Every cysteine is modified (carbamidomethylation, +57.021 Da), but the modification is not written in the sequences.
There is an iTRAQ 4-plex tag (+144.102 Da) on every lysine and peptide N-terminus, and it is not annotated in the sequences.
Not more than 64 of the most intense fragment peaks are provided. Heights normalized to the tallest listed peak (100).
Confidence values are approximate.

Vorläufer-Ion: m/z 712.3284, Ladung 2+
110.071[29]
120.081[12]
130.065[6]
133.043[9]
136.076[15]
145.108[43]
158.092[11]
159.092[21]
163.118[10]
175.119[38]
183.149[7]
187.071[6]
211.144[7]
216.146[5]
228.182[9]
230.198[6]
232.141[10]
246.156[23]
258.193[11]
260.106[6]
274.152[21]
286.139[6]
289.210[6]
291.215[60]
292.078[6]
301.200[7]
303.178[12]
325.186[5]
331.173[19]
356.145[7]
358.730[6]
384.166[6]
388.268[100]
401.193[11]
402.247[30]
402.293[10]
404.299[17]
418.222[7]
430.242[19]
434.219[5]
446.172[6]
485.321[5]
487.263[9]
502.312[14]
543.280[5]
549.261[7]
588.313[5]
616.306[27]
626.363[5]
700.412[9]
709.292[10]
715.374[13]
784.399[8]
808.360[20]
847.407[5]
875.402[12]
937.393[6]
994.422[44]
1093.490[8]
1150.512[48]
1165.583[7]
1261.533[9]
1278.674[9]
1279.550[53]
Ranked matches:
- EGVGEVCMWGR (99%)
Modifications: only the fixed ones
Mass error: -5.9 ppm
Bond coverage: 10 of 10
Protein: Long-chain-fatty-acid--CoA ligase ACSBG2 (Acsbg2, Q2XU92)
Protein's organism: Mus musculus
Neutral mass: 1422.642 Da
Fragment ions: 175.119 [y1]; 232.141 [y2]; 418.222 [y3]; 549.261 [y4]; 709.292 [y5]; 808.360 [y6]; 994.422 [y8]; 1093.490 [y9]; 1150.512 [y10]; 274.152 [b1]; 331.173 [b2]; 430.242 [b3]; 487.263 [b4]; 616.306 [b5]; 715.374 [b6]; 875.402 [b7]; 158.092 [y1-NH3]; 401.193 [y3-NH3]; 246.156 [a1]; 303.178 [a2]; 402.247 [a3]; 588.313 [a5]; 847.407 [a7]; 187.071 [internal GE]; 260.106 [internal VC]; 286.139 [internal VGE]; 292.078 [internal CM]; 446.172 [internal GEVC]; 133.043 [Imm-C(cam)]; 159.092 [Imm-W]; 145.108 [intact tag]

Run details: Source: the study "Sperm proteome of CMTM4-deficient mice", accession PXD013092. Species sampled: Mus musculus. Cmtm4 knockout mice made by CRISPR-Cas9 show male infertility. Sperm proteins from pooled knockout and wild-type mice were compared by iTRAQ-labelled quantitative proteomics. The sample: material: sperm; itraq mix: Cmtm4 knockout and wild type. Proteolysis was carried out with trypsin. The data come from Q Exactive.